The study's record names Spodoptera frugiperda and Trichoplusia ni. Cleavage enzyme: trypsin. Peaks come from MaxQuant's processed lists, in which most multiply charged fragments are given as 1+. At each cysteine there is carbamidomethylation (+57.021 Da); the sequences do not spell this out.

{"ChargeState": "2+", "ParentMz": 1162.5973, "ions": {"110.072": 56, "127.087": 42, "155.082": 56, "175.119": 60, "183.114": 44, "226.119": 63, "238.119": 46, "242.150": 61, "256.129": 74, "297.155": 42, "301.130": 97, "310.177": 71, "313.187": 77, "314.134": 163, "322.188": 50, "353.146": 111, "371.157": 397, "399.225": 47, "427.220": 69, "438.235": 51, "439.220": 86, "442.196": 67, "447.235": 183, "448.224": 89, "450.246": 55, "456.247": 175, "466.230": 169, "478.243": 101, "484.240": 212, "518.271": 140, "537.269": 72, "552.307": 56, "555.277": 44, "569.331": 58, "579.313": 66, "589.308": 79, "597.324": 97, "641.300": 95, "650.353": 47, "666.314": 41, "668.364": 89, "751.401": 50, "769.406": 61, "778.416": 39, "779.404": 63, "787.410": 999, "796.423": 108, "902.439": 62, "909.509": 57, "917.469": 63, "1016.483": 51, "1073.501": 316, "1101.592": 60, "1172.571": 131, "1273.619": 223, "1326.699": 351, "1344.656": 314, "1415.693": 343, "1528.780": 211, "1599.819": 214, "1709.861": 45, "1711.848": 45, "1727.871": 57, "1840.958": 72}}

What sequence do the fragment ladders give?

The precursor ion (m/z 1162.5973, charge 2+) has a neutral mass of 2323.180 Da.

With water plus a proton (19.018) as the starting point, the y ladder from the C-terminus reads:
y2 310.177: +291.159 = a gap that fits K + Y (order open)
y3 447.235: +137.058 = H
y4 518.271: +71.036 = A
y5 589.308: +71.037 = A
y7 787.410: +198.102 = a gap that fits P + T (order open)
y8 902.439: +115.029 = D
y9 1016.483: +114.044 = N
y10 1073.501: +57.018 = G
y11 1172.571: +99.070 = V
y12 1273.619: +101.048 = T
y13 1344.656: +71.037 = A
y14 1415.693: +71.037 = A
y15 1528.780: +113.087 = L/I
y16 1599.819: +71.039 = A
y17 1727.871: +128.052 = Q
y18 1840.958: +113.087 = L/I
Subtract the last y ion from the whole peptide (MH+): 483.23 = a gap (residues unknown)

b series read N-terminus first; origin at a proton (1.007):
b2 155.082: +154.075 = a gap that fits G + P (order open)
b3 256.129: +101.047 = T
b4 371.157: +115.028 = D
b5 484.240: +113.083 = L/I
b6 597.324: +113.084 = L/I
b8 796.423: +199.099 = a gap that fits A + Q (order open)
b9 909.509: +113.086 = L/I

These singly charged ions give only part of the sequence: [154.075 Da]TDLLQALAATVGND[198.102 Da]AAH[291.159 Da]. Read L as L or I.

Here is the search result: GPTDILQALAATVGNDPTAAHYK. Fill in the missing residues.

154.075 Da is GP, whose residues add up to 154.074.
198.102 Da is PT, whose residues add up to 198.100.
291.159 Da is YK, whose residues add up to 291.158.
Its calculated mass is 2323.181 Da, and the precursor gives 2323.180.

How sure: 99%
Fragment assignments:
310.177 y_2
447.235 y_3
518.271 y_4
589.308 y_5
787.410 y_7
902.439 y_8
1016.483 y_9
1073.501 y_10
1172.571 y_11
1273.619 y_12
1344.656 y_13
1415.693 y_14
1528.780 y_15
1599.819 y_16
1727.871 y_17
1840.958 y_18
155.082 b_2
256.129 b_3
371.157 b_4
484.240 b_5
597.324 b_6
796.423 b_8
909.509 b_9
769.406 y_7-18
1709.861 y_17-18
238.119 b_3-18
353.146 b_4-18
466.230 b_5-18
579.313 b_6-18
778.416 b_8-18
127.087 a_2
456.247 a_5
569.331 a_6
242.150 int. LQ
301.130 int. HY
313.187 int. LQA
314.134 int. PTD
427.220 int. PTDI
478.243 int. PTAAH
668.364 int. PTDILQ
110.072 immonium H